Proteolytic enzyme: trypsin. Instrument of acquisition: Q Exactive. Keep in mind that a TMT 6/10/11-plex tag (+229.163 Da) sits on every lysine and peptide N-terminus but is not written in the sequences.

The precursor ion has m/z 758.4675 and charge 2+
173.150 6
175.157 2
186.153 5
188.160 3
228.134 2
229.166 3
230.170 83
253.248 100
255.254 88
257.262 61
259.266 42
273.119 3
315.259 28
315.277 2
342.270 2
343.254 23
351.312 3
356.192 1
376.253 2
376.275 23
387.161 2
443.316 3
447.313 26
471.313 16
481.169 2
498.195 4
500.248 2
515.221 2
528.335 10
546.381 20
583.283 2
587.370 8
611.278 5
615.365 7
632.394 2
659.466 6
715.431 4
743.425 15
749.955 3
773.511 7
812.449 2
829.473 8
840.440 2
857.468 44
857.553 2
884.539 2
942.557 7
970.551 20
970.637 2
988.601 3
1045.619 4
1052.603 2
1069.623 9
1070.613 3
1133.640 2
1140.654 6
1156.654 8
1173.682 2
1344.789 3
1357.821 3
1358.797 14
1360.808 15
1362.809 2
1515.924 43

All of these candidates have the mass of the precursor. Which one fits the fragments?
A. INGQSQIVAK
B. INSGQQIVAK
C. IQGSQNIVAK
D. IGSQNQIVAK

Candidate C.

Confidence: 99%
Peak identities: 230.170 = whole tag | 273.119 = internal-QGS | 315.259 = a1 | 343.254 = b1 | 356.192 = internal-QNI | 376.275 = y1 | 387.161 = internal-GSQN | 443.316 = a2 | 447.313 = y2 | 471.313 = b2 | 528.335 = b3 | 546.381 = y3 | 587.370 = a4 | 615.365 = b4 | 659.466 = y4 | 715.431 = a5 | 743.425 = b5 | 749.955 = parent-NH3(2+) | 773.511 = y5 | 829.473 = a6 | 840.440 = b6-NH3 | 857.468 = b6 | 884.539 = y6-NH3 | 942.557 = a7 | 970.551 = b7 | 988.601 = y7 | 1045.619 = y8 | 1052.603 = b8-NH3 | 1069.623 = b8 | 1140.654 = b9 | 1156.654 = y9-NH3 | 1173.682 = y9 | 1515.924 = parent